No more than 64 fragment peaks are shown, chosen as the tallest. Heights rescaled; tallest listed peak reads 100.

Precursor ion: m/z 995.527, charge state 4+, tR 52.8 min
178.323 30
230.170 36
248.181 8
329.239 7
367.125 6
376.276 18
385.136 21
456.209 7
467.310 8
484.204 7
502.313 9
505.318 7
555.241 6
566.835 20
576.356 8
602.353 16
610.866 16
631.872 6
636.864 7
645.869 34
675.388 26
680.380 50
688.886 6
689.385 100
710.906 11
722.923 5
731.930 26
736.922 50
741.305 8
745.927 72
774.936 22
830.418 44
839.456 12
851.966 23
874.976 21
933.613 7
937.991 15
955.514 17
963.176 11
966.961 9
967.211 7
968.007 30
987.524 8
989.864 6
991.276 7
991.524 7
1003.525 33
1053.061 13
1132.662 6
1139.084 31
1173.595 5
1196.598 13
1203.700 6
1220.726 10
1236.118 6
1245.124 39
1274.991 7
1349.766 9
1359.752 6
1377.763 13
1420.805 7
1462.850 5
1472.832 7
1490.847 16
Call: [+229.1629]-VTK[+229.1629]SEEASSLPN[+0.9840]GDVAGEAEGAAEGTEK[+229.1629]AEK[+229.1629] - confident, 99%
Modified residues: a TMT 6/10/11-plex tag on the N-terminus, a TMT 6/10/11-plex tag on K3, deamidation on N12, a TMT 6/10/11-plex tag on K28 and a TMT 6/10/11-plex tag on K31
Elemental formula: C157[13C]16H284N38[15N]4O63
Calculated mass: 3978.0729 Da
Explained intensity: 85%
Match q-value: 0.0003
Precursor neutral mass: 3978.079 Da
Assignments:
376.276,y1
505.318,y2
576.356,y3
933.613,y4
467.310,y4++
1220.726,y7
610.866,y7++
1349.766,y8
675.388,y8++
1420.805,y9
710.906,y9++
774.936,y11++
839.456,y12++
874.976,y13++
968.007,y15++
1003.525,y16++
1053.061,y17++
1139.084,y19++
1196.598,y20++
1245.124,y21++
830.418,y21+++
329.239,b1
502.313,b5++
1132.662,b6
566.835,b6++
1203.700,b7
602.353,b7++
645.869,b8++
1377.763,b9
689.385,b9++
1490.847,b10
745.927,b10++
851.966,b12++
937.991,b14++
987.524,b15++
636.864,b8-H2O++
1359.752,b9-H2O
680.380,b9-H2O++
1472.832,b10-H2O
736.922,b10-H2O++
1236.118,b21-NH3++
1462.850,a10
991.276,parent-NH3++++
385.136,int(PN[+0.9840]GD)
484.204,int(PN[+0.9840]GDV)
555.241,int(PN[+0.9840]GDVA)
230.170,cleaved tag
991.524,parent-NH3++++ 13C

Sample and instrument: Organism(s): Mus musculus. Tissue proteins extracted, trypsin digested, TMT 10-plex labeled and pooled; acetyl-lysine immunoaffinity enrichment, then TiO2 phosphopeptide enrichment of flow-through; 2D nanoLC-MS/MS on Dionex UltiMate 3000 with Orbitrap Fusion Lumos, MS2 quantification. Experimental condition: strain: C57BL/6J; material: quadriceps muscle; extract: TiO2 phosphopeptide enrichment (acetyl-lysine flow-through); sex: male; mixed groups: young, aged, aged + Corylin, pooled reference. Proteins were subjected to digestion with trypsin. Instrument | Orbitrap Fusion Lumos.